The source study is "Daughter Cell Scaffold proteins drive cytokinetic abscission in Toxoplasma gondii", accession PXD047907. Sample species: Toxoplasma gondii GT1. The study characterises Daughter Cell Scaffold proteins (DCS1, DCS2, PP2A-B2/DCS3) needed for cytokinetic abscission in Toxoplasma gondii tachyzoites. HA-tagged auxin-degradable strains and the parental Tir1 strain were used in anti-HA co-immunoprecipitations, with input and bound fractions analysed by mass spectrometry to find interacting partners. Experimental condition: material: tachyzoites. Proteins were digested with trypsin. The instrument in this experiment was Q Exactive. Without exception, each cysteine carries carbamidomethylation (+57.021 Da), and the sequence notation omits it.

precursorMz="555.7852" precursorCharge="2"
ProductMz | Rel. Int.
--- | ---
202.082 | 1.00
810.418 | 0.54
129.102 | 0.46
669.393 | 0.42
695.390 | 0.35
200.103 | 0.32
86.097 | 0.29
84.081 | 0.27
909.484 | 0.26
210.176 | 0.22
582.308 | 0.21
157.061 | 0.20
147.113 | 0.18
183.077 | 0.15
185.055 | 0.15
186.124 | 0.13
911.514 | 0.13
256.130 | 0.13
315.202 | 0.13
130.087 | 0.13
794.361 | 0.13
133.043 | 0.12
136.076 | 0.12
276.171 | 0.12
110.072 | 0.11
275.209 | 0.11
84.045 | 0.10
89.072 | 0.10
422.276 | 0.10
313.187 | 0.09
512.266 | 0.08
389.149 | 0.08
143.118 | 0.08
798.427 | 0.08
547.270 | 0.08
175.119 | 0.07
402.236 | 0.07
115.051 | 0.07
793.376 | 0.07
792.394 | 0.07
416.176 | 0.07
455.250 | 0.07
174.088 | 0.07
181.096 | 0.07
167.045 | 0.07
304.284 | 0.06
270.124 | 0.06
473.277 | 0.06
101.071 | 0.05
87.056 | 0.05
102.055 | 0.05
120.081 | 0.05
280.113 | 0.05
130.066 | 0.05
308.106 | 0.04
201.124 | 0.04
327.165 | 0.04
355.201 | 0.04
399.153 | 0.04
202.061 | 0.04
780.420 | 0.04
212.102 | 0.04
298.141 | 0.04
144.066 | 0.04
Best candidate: SNVDLCFKK
Match confidence: 99%
Runners-up: none close
Mods: only the fixed ones; Formula: C48H79N13O15S; Protein match: Putative thioredoxin (TGGT1_209950, A0A125YJX1); Species: Toxoplasma gondii; Neutral mass: 1109.556 Da; Order not shown by the fragments: none
Labelled peaks: 84.081 = immonium K-17, 86.097 = immonium L/I, 87.056 = immonium N, 120.081 = immonium F, 129.102 = y1-18, 130.087 = y1-17, 133.043 = immonium C(cam), 147.113 = y1, 174.088 = a2, 185.055 = b2-17, 202.082 = b2, 275.209 = y2, 276.171 = int(FK), 280.113 = int(CF-28), 308.106 = int(CF), 389.149 = int(DLC), 399.153 = b4-17, 416.176 = b4, 422.276 = y3, 455.250 = y7^2+, 512.266 = y8^2+, 547.270 = p-17^2+, 582.308 = y4, 695.390 = y5, 792.394 = y6-18, 810.418 = y6, 909.484 = y7